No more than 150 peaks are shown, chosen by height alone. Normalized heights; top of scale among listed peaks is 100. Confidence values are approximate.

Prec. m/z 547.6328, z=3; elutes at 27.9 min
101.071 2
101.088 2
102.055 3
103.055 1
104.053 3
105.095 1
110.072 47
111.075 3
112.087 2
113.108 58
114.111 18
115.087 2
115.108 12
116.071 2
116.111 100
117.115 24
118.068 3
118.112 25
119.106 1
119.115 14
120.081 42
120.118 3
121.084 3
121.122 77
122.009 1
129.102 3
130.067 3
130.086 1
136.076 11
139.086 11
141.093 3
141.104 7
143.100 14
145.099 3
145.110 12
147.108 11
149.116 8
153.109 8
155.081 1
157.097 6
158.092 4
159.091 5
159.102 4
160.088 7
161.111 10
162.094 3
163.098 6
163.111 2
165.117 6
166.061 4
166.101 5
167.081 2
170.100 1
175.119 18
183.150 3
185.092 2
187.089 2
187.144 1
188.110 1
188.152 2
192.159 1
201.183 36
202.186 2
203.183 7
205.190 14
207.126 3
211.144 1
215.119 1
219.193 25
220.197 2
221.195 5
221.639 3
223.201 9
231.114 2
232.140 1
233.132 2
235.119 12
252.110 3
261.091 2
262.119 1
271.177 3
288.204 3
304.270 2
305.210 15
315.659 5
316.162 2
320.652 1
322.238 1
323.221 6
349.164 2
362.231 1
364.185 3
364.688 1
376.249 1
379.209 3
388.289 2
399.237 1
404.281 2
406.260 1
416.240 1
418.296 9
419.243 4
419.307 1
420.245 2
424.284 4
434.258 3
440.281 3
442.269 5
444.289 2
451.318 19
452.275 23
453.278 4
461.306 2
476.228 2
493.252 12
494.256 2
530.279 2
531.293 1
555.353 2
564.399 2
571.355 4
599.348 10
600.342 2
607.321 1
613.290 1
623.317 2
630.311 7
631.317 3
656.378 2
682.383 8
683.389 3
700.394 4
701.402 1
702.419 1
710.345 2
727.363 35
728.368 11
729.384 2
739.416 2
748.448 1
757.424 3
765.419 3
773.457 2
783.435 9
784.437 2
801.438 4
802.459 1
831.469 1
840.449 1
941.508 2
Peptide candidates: {"(itraq8)-FFTTIPHNFGR": 0.99}
Modifications: an iTRAQ 8-plex tag on the N-terminus | Elemental formula: C71[13C]7H113N20[15N]O18 | Intensity explained: 51% | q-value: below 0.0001 | Observed mass: 1639.877 Da
Fragment assignments:
| m/z | ion |
|---|---|
| 116.111 | reporter ion |
| 121.122 | reporter ion |
| 113.108 | reporter ion |
| 110.072 | imm(H) |
| 727.363 | y6 |
| 118.112 | reporter ion |
| 117.115 | reporter ion |
| 175.119 | y1 |
| 114.111 | reporter ion |
| 119.115 | reporter ion |
| 493.252 | y4 |
| 115.108 | reporter ion |
| 728.368 | y6 iso1 |
| 599.348 | b2 |
| 783.435 | b4-18 |
| 682.383 | b3-18 |
| 630.311 | y5 |
| 315.659 | y5(2+) |
| 700.394 | b3 |
| 424.284 | a1 |
| 158.092 | y1-17 |
| 801.438 | b4 |
| 571.355 | a2 |
| 364.185 | y6(2+) |
| 120.118 | reporter ion |
| 379.209 | y3 |
| 111.075 | imm(H) iso1 |
| 683.389 | b3-18 iso1 |
| 631.317 | y5 iso1 |
| 476.228 | y4-17 |
| 112.087 | imm(R-17) |
| 784.437 | b4-18 iso1 |
| 349.164 | int(PHN) |
| 494.256 | y4 iso1 |
| 316.162 | y5(2+) iso1 |
| 364.688 | y6(2+) iso1 |
| 701.402 | b3 iso1 |
| 840.449 | y7 |
| 119.106 | reporter ion |
| 613.290 | y5-17 |
| 232.140 | y2 |

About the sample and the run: Organism(s): Acanthochromis polyacanthus. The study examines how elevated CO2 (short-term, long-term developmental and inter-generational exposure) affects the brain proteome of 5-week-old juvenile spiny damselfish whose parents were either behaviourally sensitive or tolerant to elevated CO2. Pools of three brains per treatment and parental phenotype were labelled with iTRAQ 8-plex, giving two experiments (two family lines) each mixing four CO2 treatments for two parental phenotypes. Recorded for this sample: material: whole brain; time: juvenile, 5 weeks old; extract: protein, tryptic peptides, SCX fractionated; mixed channels: control and elevated CO2 (short-term, long-term, inter-generational) for sensitive and tolerant parental phenotypes. The proteins had been digested by trypsin. MS instrument: Q Exactive HF.